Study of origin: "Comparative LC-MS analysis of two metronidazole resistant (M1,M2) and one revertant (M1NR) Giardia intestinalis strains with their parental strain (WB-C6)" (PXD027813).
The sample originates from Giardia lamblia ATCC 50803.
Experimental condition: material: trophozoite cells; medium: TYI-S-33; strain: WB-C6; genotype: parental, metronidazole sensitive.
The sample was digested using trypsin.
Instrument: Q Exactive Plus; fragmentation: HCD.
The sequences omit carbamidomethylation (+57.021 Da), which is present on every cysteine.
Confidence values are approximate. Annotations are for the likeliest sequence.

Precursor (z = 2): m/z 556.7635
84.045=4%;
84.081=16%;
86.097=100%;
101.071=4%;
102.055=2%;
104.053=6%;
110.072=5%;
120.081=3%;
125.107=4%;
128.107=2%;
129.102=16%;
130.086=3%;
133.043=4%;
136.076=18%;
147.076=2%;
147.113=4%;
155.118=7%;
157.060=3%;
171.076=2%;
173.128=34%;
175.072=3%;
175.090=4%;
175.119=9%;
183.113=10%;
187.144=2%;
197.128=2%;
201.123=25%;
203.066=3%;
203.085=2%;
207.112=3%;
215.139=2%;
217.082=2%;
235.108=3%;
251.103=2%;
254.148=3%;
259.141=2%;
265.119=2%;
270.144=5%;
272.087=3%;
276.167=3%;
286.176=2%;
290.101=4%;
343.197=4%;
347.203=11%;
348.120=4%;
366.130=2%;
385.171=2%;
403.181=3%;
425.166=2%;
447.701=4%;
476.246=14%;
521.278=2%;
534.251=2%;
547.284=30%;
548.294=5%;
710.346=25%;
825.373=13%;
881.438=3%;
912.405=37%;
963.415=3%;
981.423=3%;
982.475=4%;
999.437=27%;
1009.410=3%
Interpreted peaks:
| m/z | ion |
|---|---|
| 84.05 | imm E-H2O |
| 86.10 | imm L/I |
| 102.06 | imm E |
| 136.08 | imm Y |
| 147.08 | SS-CO internal |
| 157.06 | SS-H2O internal |
| 173.13 | a2 |
| 175.07 | SS internal |
| 175.12 | y1 |
| 183.11 | b2-H2O |
| 201.12 | b2 |
| 203.07 | SD internal |
| 207.11 | YA-CO internal |
| 235.11 | YA internal |
| 259.14 | y2-NH3 |
| 270.14 | b3-H2O |
| 272.09 | SSD-H2O internal |
| 276.17 | y2 |
| 290.10 | SSD internal |
| 347.20 | y3 |
| 348.12 | SDY-H2O internal |
| 366.13 | SDY internal |
| 385.17 | b4-H2O |
| 403.18 | b4 |
| 447.70 | y8-H2O 2+ |
| 476.25 | y4 |
| 547.28 | y5 |
| 710.35 | y6 |
| 825.37 | y7 |
| 912.41 | y8 |
| 981.42 | y9-H2O |
| 999.44 | y9 |
Ranking:
1) LSSDYAEATR, probability 99%
Monoisotopic mass: 1111.5146 Da
Error: -1.9 ppm
Bond coverage: 9 of 9
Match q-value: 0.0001
From protein: Uncharacterized protein (GL50803_0010698, A8BD37)
Taxon: Giardia intestinalis
Neutral mass: 1111.512 Da